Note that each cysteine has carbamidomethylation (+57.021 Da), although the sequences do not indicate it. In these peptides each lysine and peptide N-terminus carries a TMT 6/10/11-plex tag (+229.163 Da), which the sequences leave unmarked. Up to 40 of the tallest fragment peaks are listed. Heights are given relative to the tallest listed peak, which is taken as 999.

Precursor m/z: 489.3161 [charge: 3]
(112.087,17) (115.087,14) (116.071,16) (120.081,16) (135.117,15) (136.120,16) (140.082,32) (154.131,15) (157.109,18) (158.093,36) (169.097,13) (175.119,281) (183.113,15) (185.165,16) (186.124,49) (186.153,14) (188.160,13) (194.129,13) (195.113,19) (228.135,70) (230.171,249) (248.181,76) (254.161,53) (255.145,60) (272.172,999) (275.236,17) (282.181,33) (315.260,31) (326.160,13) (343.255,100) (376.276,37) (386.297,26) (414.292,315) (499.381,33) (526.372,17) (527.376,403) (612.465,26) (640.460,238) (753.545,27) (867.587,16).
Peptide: LALILNVIDPR [very high]
PTMs: only the fixed ones | Molecular formula: C65[13C]4H121N16[15N]O17 | Calculated mass: 1464.9231 Da | Share of listed intensity explained: 86% | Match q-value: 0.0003 | From protein: Mg-protoporphyrin IX chelatase (chlI, Q4G388) | Species: Emiliania huxleyi | Precursor neutral mass: 1464.926 Da | Order not shown by the fragments: V7-D9
Annotation:
(112.087,17) [imm(R-NH3)] (115.087,14) [unassigned] (116.071,16) [unassigned] (120.081,16) [unassigned] (135.117,15) [unassigned] (136.120,16) [unassigned] (140.082,32) [unassigned] (154.131,15) [unassigned] (157.109,18) [y1-H2O] (158.093,36) [y1-NH3] (169.097,13) [unassigned] (175.119,281) [y1] (183.113,15) [unassigned] (185.165,16) [unassigned] (186.124,49) [unassigned] (186.153,14) [unassigned] (188.160,13) [unassigned] (194.129,13) [unassigned] (195.113,19) [unassigned] (228.135,70) [internal-LN] (230.171,249) [cleaved tag] (248.181,76) [unassigned] (254.161,53) [y2-H2O] (255.145,60) [y2-NH3] (272.172,999) [y2] (275.236,17) [unassigned] (282.181,33) [unassigned] (315.260,31) [a1] (326.160,13) [unassigned] (343.255,100) [b1] (376.276,37) [unassigned] (386.297,26) [a2] (414.292,315) [b2] (499.381,33) [a3] (526.372,17) [unassigned] (527.376,403) [b3] (612.465,26) [a4] (640.460,238) [b4] (753.545,27) [b5] (867.587,16) [b6].

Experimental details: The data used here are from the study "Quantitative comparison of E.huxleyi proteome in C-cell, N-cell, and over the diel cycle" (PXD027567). Species: Emiliania huxleyi. Quantitative TMT proteomics of whole-cell Emiliania huxleyi proteome over a 24 hour light/dark cycle, and comparing calcifying C-cells with non-calcifying N-cells. The design samples time points across the diel cycle. Proteins were subjected to digestion with trypsin. Fragmentation was carried out by HCD, with Q Exactive HF as the instrument.